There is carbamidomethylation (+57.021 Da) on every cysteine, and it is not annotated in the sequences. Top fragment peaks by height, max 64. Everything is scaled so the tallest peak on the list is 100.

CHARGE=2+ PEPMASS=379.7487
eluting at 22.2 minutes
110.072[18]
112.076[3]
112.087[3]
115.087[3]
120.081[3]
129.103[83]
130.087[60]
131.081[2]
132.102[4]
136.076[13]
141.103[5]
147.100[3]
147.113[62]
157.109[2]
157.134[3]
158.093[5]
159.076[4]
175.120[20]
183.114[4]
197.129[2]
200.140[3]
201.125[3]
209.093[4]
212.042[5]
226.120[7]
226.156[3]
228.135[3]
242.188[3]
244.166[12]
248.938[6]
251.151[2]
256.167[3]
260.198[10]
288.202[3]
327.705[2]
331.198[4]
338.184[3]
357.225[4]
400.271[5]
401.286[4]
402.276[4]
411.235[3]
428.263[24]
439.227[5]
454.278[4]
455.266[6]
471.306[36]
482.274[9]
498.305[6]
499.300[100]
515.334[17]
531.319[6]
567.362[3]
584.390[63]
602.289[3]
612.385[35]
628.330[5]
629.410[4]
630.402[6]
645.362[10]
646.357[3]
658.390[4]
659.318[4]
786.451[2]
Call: RSLAALK (95%)
PTMs: none | Elemental formula: C33H63N11O9 | Calculated monoisotopic mass: 757.4810 Da | Backbone bonds with an ion: 4 of 6 | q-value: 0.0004 | Order not fixed by the main ion series: R1-L3
Ion assignments:
m/z 147.113: y1 +K
m/z 260.198: y2 +L
m/z 402.276: y4 +AA
m/z 357.225: b3 +RSL
m/z 428.263: b4 +A
m/z 499.300: b5 +A
m/z 612.385: b6 +L
m/z 129.103: y1-H2O
m/z 130.087: y1-NH3
m/z 242.188: y2-H2O
m/z 411.235: b4-NH3
m/z 482.274: b5-NH3
m/z 400.271: a4
m/z 471.306: a5
m/z 584.390: a6
m/z 183.114: internal SL-H2O
m/z 201.125: internal SL
m/z 256.167: internal LAA
m/z 112.087: immonium R-NH3

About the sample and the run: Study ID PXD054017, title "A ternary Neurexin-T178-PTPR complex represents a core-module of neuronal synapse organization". The study's record names Mus musculus and Rattus norvegicus. Digestion was done with trypsin. These are HCD spectra.